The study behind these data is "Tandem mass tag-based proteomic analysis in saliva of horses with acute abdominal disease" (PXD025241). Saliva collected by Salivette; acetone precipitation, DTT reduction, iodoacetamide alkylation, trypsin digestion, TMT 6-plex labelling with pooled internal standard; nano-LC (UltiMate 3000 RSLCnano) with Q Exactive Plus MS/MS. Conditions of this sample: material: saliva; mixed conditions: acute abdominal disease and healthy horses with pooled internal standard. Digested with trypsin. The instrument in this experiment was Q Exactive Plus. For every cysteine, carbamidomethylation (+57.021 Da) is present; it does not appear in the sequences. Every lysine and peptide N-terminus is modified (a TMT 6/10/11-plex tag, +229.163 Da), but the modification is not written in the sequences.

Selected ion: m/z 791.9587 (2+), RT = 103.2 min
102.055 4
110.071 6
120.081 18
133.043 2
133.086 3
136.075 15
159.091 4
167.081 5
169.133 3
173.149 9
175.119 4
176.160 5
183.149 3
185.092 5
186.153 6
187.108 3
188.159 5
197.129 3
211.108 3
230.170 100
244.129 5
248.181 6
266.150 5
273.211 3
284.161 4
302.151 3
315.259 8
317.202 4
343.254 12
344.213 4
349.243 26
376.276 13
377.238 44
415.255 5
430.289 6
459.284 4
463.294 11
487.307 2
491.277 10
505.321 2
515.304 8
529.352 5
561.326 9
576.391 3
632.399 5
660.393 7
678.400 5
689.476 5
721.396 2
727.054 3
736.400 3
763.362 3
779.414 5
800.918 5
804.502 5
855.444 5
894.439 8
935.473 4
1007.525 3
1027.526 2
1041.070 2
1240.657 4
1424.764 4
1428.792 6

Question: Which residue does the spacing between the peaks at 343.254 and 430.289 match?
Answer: Observed 87.035, residue mass 87.032, matched to serine (S).

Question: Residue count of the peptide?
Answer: Residues: 10.

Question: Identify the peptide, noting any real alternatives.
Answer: ISSFDDLISK (prob. 0.99)

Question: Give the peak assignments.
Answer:
ion	m/z
immonium F	120.081
tag ion	230.170
a1+	315.259
b1+	343.254
y1+	376.276
b2+	430.289
y3+	576.391
y4+	689.476
b5+	779.414
y5+	804.502
b6+	894.439
b7+	1007.525
y9+	1240.657

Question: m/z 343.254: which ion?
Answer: The ion observed at m/z 343.254 is b1+. It represents the first residue (I), charge 1+.

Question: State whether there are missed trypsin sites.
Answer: No missed cleavages.

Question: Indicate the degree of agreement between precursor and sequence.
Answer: The computed m/z is 791.9583; the error is therefore +0.6 ppm.

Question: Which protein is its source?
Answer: BPI fold containing family A member 2 (BPIFA2, F7DU87), residues 229 to 238 (shared; other genes: 1).